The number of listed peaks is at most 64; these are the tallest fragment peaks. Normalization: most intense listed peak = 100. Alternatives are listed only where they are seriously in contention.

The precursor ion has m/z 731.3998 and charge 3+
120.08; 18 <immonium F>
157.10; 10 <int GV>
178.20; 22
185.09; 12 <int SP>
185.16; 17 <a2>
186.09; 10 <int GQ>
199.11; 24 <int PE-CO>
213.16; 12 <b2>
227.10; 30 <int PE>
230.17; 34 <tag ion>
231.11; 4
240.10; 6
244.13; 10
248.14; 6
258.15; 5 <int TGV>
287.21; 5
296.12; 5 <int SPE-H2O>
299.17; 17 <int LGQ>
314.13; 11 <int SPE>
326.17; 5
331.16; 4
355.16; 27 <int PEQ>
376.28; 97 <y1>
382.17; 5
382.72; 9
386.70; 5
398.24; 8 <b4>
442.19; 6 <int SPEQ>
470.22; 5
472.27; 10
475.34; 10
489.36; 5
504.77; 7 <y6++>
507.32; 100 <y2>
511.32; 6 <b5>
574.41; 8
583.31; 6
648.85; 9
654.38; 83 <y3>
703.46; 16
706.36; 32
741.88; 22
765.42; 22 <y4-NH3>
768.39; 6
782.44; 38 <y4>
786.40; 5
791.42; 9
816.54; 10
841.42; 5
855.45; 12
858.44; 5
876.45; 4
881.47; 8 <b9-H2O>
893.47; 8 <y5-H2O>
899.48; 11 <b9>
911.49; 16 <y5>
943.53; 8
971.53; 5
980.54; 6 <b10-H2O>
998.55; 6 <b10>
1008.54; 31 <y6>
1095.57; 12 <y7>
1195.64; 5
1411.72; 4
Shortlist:
1. VLGQLTETGVVSPEQFMK(tmt) | 99%
Mods: a TMT 6/10/11-plex tag on K18
Molecular formula: C95[13C]4H163N22[15N]O30S
Monoisotopic mass: 2191.1761 Da
Intensity explained: 71%
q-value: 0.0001
Protein: Glucosamine 6-phosphate N-acetyltransferase (Gnpnat1, Q9JK38)
Order not fixed by the main ion series: V1-L2, G3-Q4, T6-G9

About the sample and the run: Sample source (organism): Mus musculus. The protein sample was treated with trypsin for digestion. Mass spectrometer: Orbitrap Fusion Lumos. Fragmentation method: HCD.